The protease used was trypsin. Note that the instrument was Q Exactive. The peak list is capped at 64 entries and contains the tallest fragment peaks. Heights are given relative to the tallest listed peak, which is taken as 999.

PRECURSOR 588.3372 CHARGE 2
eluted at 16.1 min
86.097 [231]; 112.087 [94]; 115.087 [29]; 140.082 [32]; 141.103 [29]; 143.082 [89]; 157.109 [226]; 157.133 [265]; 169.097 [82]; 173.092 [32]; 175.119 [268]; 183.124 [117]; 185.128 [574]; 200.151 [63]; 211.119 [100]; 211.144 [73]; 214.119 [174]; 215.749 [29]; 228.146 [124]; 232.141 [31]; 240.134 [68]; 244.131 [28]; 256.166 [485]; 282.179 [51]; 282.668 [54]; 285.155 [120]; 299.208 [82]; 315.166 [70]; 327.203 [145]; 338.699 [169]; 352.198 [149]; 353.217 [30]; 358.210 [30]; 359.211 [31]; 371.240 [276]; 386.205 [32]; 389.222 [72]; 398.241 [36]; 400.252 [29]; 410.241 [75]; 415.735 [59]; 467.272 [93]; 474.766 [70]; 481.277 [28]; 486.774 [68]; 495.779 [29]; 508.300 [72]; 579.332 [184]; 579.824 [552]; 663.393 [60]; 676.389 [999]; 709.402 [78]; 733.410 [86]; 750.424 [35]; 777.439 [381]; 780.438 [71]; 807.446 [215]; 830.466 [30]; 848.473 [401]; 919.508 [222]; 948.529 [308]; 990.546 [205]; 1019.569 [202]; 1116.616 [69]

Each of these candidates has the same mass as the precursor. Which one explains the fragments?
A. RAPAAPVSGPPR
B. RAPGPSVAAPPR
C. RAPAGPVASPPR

Candidate A. b and y ions matched to peaks: 12 for A, 6 for B and 7 for C.

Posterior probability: 0.99
Assignments: 579.824 -> precursor-NH3++ | 948.529 -> y10 | 175.119 -> y1 | 157.109 -> y1-H2O | 807.446 -> b9 | 1019.569 -> y11 | 579.332 -> precursor-H2O++ | 352.198 -> y3-NH3 | 228.146 -> b2 | 211.119 -> b2-NH3 | 112.087 -> imm R-NH3 | 467.272 -> b5 | 733.410 -> b8-NH3 | 709.402 -> y7 | 780.438 -> y8 | 474.766 -> y10++ | 240.134 -> int APA | 200.151 -> a2 | 663.393 -> b7 | 282.668 -> b6++ | 750.424 -> b8 | 244.131 -> int VSG